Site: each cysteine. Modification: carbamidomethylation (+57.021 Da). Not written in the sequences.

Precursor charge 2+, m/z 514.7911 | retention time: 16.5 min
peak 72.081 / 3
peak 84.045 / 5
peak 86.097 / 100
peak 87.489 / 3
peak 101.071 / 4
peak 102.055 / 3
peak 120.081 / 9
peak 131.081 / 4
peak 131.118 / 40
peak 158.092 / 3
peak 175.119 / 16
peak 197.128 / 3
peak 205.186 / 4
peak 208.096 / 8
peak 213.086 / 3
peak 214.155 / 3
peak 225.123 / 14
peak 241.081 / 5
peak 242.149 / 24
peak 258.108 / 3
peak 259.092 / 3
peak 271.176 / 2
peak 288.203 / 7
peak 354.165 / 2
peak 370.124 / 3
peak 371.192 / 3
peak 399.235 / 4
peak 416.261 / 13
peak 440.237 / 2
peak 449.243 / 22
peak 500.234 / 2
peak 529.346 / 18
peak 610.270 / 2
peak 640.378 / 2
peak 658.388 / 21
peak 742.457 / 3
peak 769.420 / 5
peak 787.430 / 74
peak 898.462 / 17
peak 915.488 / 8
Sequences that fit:
1. LQEEIQLR 0.99
Modifications: none
Chemical formula: C44H77N13O15
Precursor mass error: +1.4 ppm
Cleavages seen: 7 of 7
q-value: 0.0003
Protein: Desmin (Des, P31001)
Position in protein: 193-200
Taxon: Mus musculus
Precursor neutral mass: 1027.568 Da
Order not shown by the fragments: none
Marked peaks:
y1+: 175.12
y2+: 288.20
y3+: 416.26
y4+: 529.35
y5+: 658.39
y6+: 787.43
y7+: 915.49
b2+: 242.15
b3+: 371.19
b4+: 500.23
y1-NH3+: 158.09
y2-NH3+: 271.18
y3-NH3+: 399.24
y5-H2O+: 640.38
y6-H2O+: 769.42
y7-NH3+: 898.46
y7-H2O++: 449.24
b2-NH3+: 225.12
b3-NH3+: 354.17
a2+: 214.16
int(EE-H2O): 241.08
int(QE): 258.11
int(EE): 259.09
immonium E-H2O: 84.05
immonium L/I: 86.10
immonium Q: 101.07
immonium E: 102.06

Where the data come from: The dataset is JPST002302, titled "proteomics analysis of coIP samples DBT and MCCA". The sample derives from Mus musculus. Conditions of this sample: treatment: IgG control pull-down. Protein cleavage by trypsin. Tandem mass spectra were obtained on Q Exactive by means of HCD fragmentation.